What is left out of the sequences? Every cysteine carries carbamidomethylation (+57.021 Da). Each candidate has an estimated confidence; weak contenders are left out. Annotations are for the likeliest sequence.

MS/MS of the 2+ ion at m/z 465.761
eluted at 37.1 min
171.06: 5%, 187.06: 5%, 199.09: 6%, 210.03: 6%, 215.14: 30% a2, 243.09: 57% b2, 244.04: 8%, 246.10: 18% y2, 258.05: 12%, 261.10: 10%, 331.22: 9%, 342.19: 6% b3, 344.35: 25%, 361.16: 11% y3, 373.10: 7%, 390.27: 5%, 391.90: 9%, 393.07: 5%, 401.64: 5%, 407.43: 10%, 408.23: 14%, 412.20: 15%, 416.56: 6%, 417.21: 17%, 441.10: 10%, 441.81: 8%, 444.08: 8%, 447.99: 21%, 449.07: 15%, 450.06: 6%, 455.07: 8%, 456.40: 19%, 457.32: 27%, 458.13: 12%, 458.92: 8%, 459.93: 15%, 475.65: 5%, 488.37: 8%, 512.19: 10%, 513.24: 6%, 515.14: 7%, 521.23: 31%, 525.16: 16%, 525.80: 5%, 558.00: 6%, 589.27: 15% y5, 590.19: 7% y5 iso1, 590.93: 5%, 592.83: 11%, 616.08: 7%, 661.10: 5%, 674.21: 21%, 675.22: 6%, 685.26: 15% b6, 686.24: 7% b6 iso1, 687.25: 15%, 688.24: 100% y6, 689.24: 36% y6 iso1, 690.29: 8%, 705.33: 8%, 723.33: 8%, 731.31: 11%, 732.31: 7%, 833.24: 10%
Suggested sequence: LEVEVDVK
Assignment confidence: 0.98
PTMs: none | Elemental formula: C41H71N9O15 | Calculated monoisotopic mass: 929.5070 Da | Share of listed intensity explained: 35% | Cleavages seen: 4 of 7 | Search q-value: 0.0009 | Stretches of unproven order: L1-E2, E4-V5, V7-K8

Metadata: Enzyme used for proteolysis: trypsin. Ion dissociation was performed by CID. The fragment scans are low resolution (about ±0.5 m/z).